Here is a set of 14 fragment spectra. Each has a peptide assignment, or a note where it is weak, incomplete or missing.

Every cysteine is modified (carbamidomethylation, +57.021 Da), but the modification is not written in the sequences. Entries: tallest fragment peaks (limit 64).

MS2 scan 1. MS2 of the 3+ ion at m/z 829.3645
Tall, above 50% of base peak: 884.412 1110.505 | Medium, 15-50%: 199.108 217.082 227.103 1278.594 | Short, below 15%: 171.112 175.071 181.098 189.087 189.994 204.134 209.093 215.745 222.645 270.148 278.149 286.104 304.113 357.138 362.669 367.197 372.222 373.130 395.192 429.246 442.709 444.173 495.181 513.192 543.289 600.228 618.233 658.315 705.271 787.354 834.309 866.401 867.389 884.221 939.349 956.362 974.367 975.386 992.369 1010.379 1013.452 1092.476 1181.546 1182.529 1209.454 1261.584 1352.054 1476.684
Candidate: SESSSSASESAPTPAPEPEDNGPAGK
Estimated confidence: 99%
Close rivals: -
Mods: none
Mass error: -0.5 ppm
Explained intensity: 88%
Peak labels: y2+ +GK = 204.13 | y4+ +PA = 372.22 | y5+ +G = 429.25 | y6+ +N = 543.29 | y7+ +D = 658.32 | y8+ +E = 787.35 | y9+ +P = 884.41 | y9++ = 442.71 | y10+ +E = 1013.45 | y11+ +P = 1110.51 | y12+ +A = 1181.55 | y13+ +P = 1278.59 | y15+ +PT = 1476.68 | b2+ +SE = 217.08 | b3+ +S = 304.11 | b10+ = 939.35 | b11+ +A = 1010.38 | y9-H2O+ = 866.40 | y9-NH3+ = 867.39 | y13-NH3+ = 1261.58 | b3-H2O+ = 286.10 | b4-H2O+ = 373.13 | b7-H2O+ = 618.23 | b8-H2O+ = 705.27 | b9-H2O+ = 834.31 | b11-H2O+ = 992.37 | a2+ = 189.09 | internal PT-CO = 171.11 | internal SS = 175.07 | internal PT-H2O = 181.10 | internal PT = 199.11 | internal PE-H2O = 209.09 | internal PE = 227.10 | internal APTP = 367.20 | internal PAPE = 395.19 | internal PEDNG = 513.19

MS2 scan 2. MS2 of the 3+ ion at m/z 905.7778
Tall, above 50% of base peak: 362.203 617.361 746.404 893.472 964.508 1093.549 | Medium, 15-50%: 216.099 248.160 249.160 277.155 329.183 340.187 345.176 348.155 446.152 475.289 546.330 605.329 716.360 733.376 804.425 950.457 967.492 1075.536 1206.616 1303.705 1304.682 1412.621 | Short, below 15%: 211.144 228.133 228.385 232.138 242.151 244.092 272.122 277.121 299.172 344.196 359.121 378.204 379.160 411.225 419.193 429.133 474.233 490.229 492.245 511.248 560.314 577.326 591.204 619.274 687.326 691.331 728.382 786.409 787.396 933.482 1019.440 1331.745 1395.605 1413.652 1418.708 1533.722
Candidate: LYTNIQAYSQDDPIEAFEAAINTK
Estimated confidence: 99%
Close rivals: -
Mods: none
Mass error: +1.5 ppm
Explained intensity: 91%
Peak labels: y2+ +TK = 248.16 | y3+ +N = 362.20 | y4+ +I = 475.29 | y5+ +A = 546.33 | y6+ +A = 617.36 | y7+ +E = 746.40 | y8+ +F = 893.47 | y9+ +A = 964.51 | y10+ +E = 1093.55 | y11+ +I = 1206.62 | y12+ +P = 1303.71 | y13+ +D = 1418.71 | y14+ +D = 1533.72 | b2+ +LY = 277.16 | b3+ +T = 378.20 | b4+ +N = 492.25 | b5+ +I = 605.33 | b6+ +Q = 733.38 | b7+ +A = 804.43 | b8+ +Y = 967.49 | b12+ = 1412.62 | y3-H2O+ = 344.20 | y3-NH3+ = 345.18 | y7-H2O+ = 728.38 | y10-H2O+ = 1075.54 | b4-H2O+ = 474.23 | b6-NH3+ = 716.36 | b7-H2O+ = 786.41 | b7-NH3+ = 787.40 | b8-NH3+ = 950.46 | b12-NH3+ = 1395.61 | a2+ = 249.16 | internal PI = 211.14 | internal TN = 216.10 | internal NI = 228.13 | internal IQ = 242.15 | internal QD = 244.09 | internal EAA = 272.12 | internal FE = 277.12 | internal AIN = 299.17 | internal TNI = 329.18 | internal PIE = 340.19 | internal EAF = 348.16 | internal QDD = 359.12 | internal YTN = 379.16 | internal PIEA = 411.23 | internal AFEA = 419.19 | internal SQDD = 446.15

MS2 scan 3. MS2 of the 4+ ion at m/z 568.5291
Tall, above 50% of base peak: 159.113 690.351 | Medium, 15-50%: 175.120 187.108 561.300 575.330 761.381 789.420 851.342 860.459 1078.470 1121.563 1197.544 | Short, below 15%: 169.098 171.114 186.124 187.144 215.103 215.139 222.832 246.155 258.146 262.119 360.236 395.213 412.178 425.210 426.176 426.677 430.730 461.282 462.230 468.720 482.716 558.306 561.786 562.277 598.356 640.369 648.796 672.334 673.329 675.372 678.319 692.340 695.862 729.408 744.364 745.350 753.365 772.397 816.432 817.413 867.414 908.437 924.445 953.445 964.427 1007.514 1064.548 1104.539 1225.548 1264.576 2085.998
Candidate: SVSSLHHCEIGGFAVDNTGKR
Estimated confidence: 99%
Close rivals: -
Mods: only the fixed ones
Mass error: +0.5 ppm
Explained intensity: 64%
Peak labels: y1+ +R = 175.12 | y3+ +GK = 360.24 | y4+ +T = 461.28 | y5+ +N = 575.33 | y6+ +D = 690.35 | y7+ +V = 789.42 | y7++ = 395.21 | y8+ +A = 860.46 | y8++ = 430.73 | y9+ +F = 1007.51 | y10+ +G = 1064.55 | y11+ +G = 1121.56 | b2+ +SV = 187.11 | b12+ = 1264.58 | y5-NH3+ = 558.31 | y6-H2O+ = 672.33 | y6-NH3+ = 673.33 | y7-NH3+ = 772.40 | y11-NH3+ = 1104.54 | y14-H2O++ = 753.37 | b2-H2O+ = 169.10 | a2+ = 159.11 | internal IG = 171.11 | internal GK = 186.12 | internal VD = 215.10 | internal GGF = 262.12 | internal SSLH = 425.21

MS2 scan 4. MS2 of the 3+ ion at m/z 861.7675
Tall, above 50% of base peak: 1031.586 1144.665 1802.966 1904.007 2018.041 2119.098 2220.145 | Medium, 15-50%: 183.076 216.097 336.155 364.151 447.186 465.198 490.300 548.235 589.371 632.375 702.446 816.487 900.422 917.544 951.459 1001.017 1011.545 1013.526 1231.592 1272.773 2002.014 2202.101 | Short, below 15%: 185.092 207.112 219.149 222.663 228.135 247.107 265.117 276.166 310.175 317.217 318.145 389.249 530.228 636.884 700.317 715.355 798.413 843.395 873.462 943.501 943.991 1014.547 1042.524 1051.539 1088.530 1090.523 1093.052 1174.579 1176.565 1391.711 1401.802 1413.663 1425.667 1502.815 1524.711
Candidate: (ac)-SAYTTNTGGGETEKINTNIVTLTR
Estimated confidence: 99%
Close rivals: -
Mods: acetylation on the N-terminus
Mass error: -0.7 ppm
Explained intensity: 75%
Peak labels: y2+ +TR = 276.17 | y3+ +L = 389.25 | y4+ +T = 490.30 | y5+ +V = 589.37 | y6+ +I = 702.45 | y7+ +N = 816.49 | y8+ +T = 917.54 | y9+ +N = 1031.59 | y10+ +I = 1144.67 | y11+ +K = 1272.77 | y11++ = 636.88 | y12+ +E = 1401.80 | y16++ = 873.46 | y17+ +G = 1802.97 | y18+ +T = 1904.01 | y19+ +N = 2018.04 | y20+ +T = 2119.10 | y21+ +T = 2220.15 | b3+ +(ac)-SAY = 364.15 | b4+ +T = 465.20 | y9-NH3+ = 1014.55 | y18-H2O++ = 943.50 | y18-NH3++ = 943.99 | y19-NH3++ = 1001.02 | y20-NH3++ = 1051.54 | y21-H2O+ = 2202.10 | b2-H2O+ = 183.08 | b4-H2O+ = 447.19 | b5-H2O+ = 548.24 | a3+ = 336.16 | internal TN = 216.10 | internal IN = 228.14 | internal YT-H2O = 247.11 | internal YT = 265.12

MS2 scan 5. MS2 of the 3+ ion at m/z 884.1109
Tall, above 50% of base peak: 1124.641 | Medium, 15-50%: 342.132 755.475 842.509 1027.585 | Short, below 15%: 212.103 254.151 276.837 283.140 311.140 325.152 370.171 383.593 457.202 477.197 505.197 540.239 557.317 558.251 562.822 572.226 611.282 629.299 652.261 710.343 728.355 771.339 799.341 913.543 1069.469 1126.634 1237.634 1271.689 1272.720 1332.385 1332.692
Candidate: ATVGDGGAVPEDYFFPNASPASVILR
Estimated confidence: 90%
Close rivals: -
Mods: none
Mass error: +1.3 ppm
Explained intensity: 78%
Peak labels: y7+ = 755.48 | y8+ +S = 842.51 | y9+ +A = 913.54 | y10+ +N = 1027.59 | y11+ +P = 1124.64 | y11++ = 562.82 | b7+ = 558.25 | b9+ +AV = 728.36 | b12+ +PED = 1069.47 | b3-H2O+ = 254.15 | b7-H2O+ = 540.24 | b8-H2O+ = 611.28 | b9-H2O+ = 710.34 | internal PN = 212.10 | internal PNA = 283.14 | internal YF = 311.14 | internal PNAS = 370.17 | internal PEDYF = 652.26

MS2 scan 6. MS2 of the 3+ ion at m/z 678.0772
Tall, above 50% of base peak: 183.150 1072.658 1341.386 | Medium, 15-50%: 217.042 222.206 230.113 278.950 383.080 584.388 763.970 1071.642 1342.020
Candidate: (pyro)-QALPLSAALLSSLTVAKLPR
Estimated confidence: 60%
Close rivals: -
Peak labels: y5+ = 584.39 | y10+ = 1071.64 | y15++ = 763.97 | internal SAA = 230.11

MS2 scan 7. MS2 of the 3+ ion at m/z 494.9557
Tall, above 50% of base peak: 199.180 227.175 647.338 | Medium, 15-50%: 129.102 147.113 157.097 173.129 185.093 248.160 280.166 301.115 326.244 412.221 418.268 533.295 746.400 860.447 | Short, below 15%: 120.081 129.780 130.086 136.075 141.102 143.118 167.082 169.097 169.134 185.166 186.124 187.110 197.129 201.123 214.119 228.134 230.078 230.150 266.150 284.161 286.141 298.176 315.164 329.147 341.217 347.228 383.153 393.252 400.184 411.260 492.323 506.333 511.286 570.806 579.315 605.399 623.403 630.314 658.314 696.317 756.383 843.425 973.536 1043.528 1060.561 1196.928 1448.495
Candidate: LLVPSINVNDAVTK
Estimated confidence: 99%
Close rivals: -
Mods: none
Mass error: -0.0 ppm
Explained intensity: 89%
Peak labels: y1+ +K = 147.11 | y2+ +T = 248.16 | y3+ +V = 347.23 | y4+ +A = 418.27 | y5+ +D = 533.30 | y6+ +N = 647.34 | y7+ +V = 746.40 | y8+ +N = 860.45 | y9+ +I = 973.54 | y10+ +S = 1060.56 | y11++ +P = 579.32 | b2+ +LL = 227.18 | b3+ +V = 326.24 | b6+ +PSI = 623.40 | y1-H2O+ = 129.10 | y1-NH3+ = 130.09 | y2-H2O+ = 230.15 | y4-NH3++ = 201.12 | y6-NH3+ = 630.31 | y6-H2O++ = 315.16 | y8-NH3+ = 843.43 | y10-NH3+ = 1043.53 | y11-NH3++ = 570.81 | b5-H2O+ = 492.32 | b6-H2O+ = 605.40 | a2+ = 199.18 | internal PS-CO = 157.10 | internal PS-H2O = 167.08 | internal VP-CO = 169.13 | internal PS = 185.09 | internal NV-CO = 186.12 | internal VP = 197.13 | internal NV = 214.12 | internal IN = 228.13 | internal ND = 230.08 | internal VPS-H2O = 266.15 | internal PSI-H2O = 280.17 | internal VPS = 284.16 | internal DAV = 286.14 | internal PSI = 298.18 | internal NDA = 301.12 | internal VND = 329.15 | internal VNDA = 400.18 | internal PSIN = 412.22 | internal PSINV = 511.29

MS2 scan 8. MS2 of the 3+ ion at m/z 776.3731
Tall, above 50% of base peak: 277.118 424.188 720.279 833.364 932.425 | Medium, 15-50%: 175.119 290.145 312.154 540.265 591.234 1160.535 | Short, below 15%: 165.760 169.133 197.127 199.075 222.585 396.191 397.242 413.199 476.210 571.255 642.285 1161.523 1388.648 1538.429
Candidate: (ac)-AYFFATPVDIDIVLEDADDR
Estimated confidence: 99%
Close rivals: -
Mods: acetylation on the N-terminus
Mass error: -1.3 ppm
Explained intensity: 91%
Peak labels: y1+ +R = 175.12 | y2+ +D = 290.15 | y4+ +AD = 476.21 | y5+ +D = 591.23 | y6+ +E = 720.28 | y7+ +L = 833.36 | y8+ +V = 932.43 | y10+ +DI = 1160.54 | y12+ +DI = 1388.65 | b2+ +(ac)-AY = 277.12 | b3+ +F = 424.19 | b4+ +F = 571.26 | b5+ +A = 642.29 | a3+ = 396.19 | internal PV-CO = 169.13 | internal PV = 197.13 | internal PVD = 312.15 | internal PVDID = 540.27

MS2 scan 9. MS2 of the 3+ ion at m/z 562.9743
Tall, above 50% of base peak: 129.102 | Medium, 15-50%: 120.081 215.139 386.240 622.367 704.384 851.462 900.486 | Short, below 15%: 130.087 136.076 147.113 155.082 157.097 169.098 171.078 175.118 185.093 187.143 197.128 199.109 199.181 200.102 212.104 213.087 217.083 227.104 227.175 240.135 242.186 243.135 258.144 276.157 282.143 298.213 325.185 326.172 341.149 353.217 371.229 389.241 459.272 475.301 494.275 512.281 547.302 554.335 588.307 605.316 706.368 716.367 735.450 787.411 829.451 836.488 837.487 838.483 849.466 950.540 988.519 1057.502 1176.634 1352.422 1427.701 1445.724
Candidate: LKEITNHFVSELEK
Estimated confidence: 99%
Close rivals: -
Mods: none
Mass error: +1.3 ppm
Explained intensity: 43%
Peak labels: y1+ +K = 147.11 | y2+ +E = 276.16 | y3+ +L = 389.24 | y5+ +SE = 605.32 | y6+ +V = 704.38 | y7+ +F = 851.46 | y8+ +H = 988.52 | y12+ = 1445.72 | y13++ +K = 787.41 | b2+ +LK = 242.19 | b3+ +E = 371.23 | y1-H2O+ = 129.10 | y1-NH3+ = 130.09 | y2-H2O+ = 258.14 | y12-H2O+ = 1427.70 | b3-H2O+ = 353.22 | imm(F) = 120.08

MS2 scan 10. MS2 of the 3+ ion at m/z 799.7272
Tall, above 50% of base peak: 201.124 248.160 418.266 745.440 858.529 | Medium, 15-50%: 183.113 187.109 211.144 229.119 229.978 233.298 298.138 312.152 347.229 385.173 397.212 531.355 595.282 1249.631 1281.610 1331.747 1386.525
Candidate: EVSVDTIFEQDEM(ox)IDVIAVTK
Estimated confidence: 90%
Close rivals: -
Mods: oxidation on M13
Mass error: -3.0 ppm
Explained intensity: 71%
Peak labels: y2+ +TK = 248.16 | y3+ +V = 347.23 | y4+ +A = 418.27 | y5+ +I = 531.36 | y7+ +DV = 745.44 | y8+ +I = 858.53 | y11+ +DEM(ox) = 1249.63 | b2+ +EV = 229.12 | b3-H2O+ = 298.14 | b4-H2O+ = 397.21 | a2+ = 201.12 | internal VS = 187.11

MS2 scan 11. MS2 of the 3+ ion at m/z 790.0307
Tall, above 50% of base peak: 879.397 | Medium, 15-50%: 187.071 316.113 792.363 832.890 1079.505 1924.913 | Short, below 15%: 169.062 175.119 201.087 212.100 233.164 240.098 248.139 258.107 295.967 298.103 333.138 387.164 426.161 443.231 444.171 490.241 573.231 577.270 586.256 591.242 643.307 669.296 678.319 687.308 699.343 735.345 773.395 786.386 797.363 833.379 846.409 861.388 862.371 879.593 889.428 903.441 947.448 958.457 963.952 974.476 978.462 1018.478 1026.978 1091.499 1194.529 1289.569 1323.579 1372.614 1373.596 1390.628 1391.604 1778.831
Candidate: DAEQFLANREDTVSGGTSWER
Estimated confidence: 99%
Close rivals: -
Mods: none
Mass error: -1.0 ppm
Explained intensity: 85%
Peak labels: y1+ +R = 175.12 | y3+ +WE = 490.24 | y4+ +S = 577.27 | y5+ +T = 678.32 | y6+ +G = 735.35 | y7+ +G = 792.36 | y8+ +S = 879.40 | y9+ +V = 978.46 | y10+ +T = 1079.51 | y11+ +D = 1194.53 | y12+ +E = 1323.58 | y14++ +NR = 797.36 | y15++ +A = 832.89 | y16++ +L = 889.43 | y17+ +F = 1924.91 | y18++ +Q = 1026.98 | y19++ +E = 1091.50 | b2+ +DA = 187.07 | b3+ +E = 316.11 | b4+ +Q = 444.17 | b5+ +F = 591.24 | b11+ = 1289.57 | b12+ +T = 1390.63 | y8-H2O+ = 861.39 | y8-NH3+ = 862.37 | y18-NH3++ = 1018.48 | b2-H2O+ = 169.06 | b3-H2O+ = 298.10 | b4-H2O+ = 426.16 | b5-H2O+ = 573.23 | b6-NH3+ = 687.31 | b12-H2O+ = 1372.61 | b12-NH3+ = 1373.60 | internal AE = 201.09 | internal EQ-H2O = 240.10 | internal EQ = 258.11

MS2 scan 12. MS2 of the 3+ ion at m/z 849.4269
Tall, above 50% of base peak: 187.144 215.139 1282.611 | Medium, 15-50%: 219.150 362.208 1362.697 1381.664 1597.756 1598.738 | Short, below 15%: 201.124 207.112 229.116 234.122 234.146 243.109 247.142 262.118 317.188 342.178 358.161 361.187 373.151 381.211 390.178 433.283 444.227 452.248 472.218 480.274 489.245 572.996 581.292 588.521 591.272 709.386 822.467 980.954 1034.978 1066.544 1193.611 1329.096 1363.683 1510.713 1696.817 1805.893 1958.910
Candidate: TLFVQNFVSEVTDEDLKEAFSK
Estimated confidence: 99%
Close rivals: -
Mods: none
Mass error: +0.0 ppm
Explained intensity: 81%
Peak labels: y2+ +SK = 234.15 | y3+ +F = 381.21 | y4+ +A = 452.25 | y5+ +E = 581.29 | y6+ +K = 709.39 | y7+ +L = 822.47 | y9+ +ED = 1066.54 | y11+ +TD = 1282.61 | y12+ +V = 1381.66 | y13+ +E = 1510.71 | y14+ +S = 1597.76 | y15+ +V = 1696.82 | b2+ +TL = 215.14 | b3+ +F = 362.21 | y12-H2O+ = 1363.68 | y18-NH3++ = 1034.98 | a2+ = 187.14 | internal VT = 201.12 | internal FV-CO = 219.15 | internal EV = 229.12 | internal NF-CO = 234.12 | internal QN = 243.11 | internal FV = 247.14 | internal NF = 262.12 | internal VQN = 342.18 | internal EDL = 358.16 | internal NFV = 361.19 | internal QNF = 390.18 | internal FVQN = 489.25

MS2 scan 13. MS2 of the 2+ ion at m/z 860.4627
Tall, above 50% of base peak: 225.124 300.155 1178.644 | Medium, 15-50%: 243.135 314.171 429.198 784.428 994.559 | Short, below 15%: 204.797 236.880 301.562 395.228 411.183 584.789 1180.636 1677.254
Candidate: (ac)-SIADIPSPLPTYLYK
Estimated confidence: 90%
Close rivals: -
Mods: acetylation on the N-terminus
Mass error: -1.3 ppm
Explained intensity: 94%
Peak labels: y6+ = 784.43 | y8+ +PL = 994.56 | y10+ +PS = 1178.64 | b2+ +(ac)-SI = 243.14 | b3+ +A = 314.17 | b4+ +D = 429.20 | b2-H2O+ = 225.12 | b4-H2O+ = 411.18 | internal IAD = 300.16 | internal IPSP = 395.23

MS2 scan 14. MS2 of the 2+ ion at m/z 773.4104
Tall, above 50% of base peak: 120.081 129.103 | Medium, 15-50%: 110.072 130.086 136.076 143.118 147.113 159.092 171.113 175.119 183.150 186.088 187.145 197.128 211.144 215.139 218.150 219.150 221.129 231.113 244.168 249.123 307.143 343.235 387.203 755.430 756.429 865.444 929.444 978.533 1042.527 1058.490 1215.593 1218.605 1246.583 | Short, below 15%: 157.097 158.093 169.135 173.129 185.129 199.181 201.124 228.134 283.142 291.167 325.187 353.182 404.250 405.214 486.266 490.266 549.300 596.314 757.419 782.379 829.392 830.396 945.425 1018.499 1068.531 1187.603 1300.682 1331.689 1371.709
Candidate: GVFTVLFYEM(ox)PVK
Estimated confidence: 90%
Close rivals: -
Mods: oxidation on M10
Mass error: +7.3 ppm
Explained intensity: 36%
Peak labels: y1+ +K = 147.11 | y3+ +PV = 343.24 | y4+ +M(ox) = 490.27 | y6+ +YE = 782.38 | y7+ +F = 929.44 | y8+ +L = 1042.53 | b2+ +GV = 157.10 | b4+ +FT = 405.21 | y1-NH3+ = 130.09 | y7-CH4SO+ = 865.44 | y8-CH4SO+ = 978.53 | y11-H2O+ = 1371.71 | b4-H2O+ = 387.20 | b5-H2O+ = 486.27 | a2+ = 129.10 | imm(F) = 120.08 | imm(Y) = 136.08

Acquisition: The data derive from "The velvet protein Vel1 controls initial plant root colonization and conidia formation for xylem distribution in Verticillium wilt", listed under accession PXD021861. The sample under study is from Verticillium dahliae JR2. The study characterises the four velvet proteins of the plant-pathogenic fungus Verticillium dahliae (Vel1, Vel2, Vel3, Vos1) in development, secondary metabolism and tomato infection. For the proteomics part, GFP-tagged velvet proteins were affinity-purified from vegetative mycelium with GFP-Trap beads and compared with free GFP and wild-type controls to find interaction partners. Peptides were produced with trypsin as the protease. Source instrument: Q Exactive HF. The software merged each recognised isotope cluster into one peak at charge 1.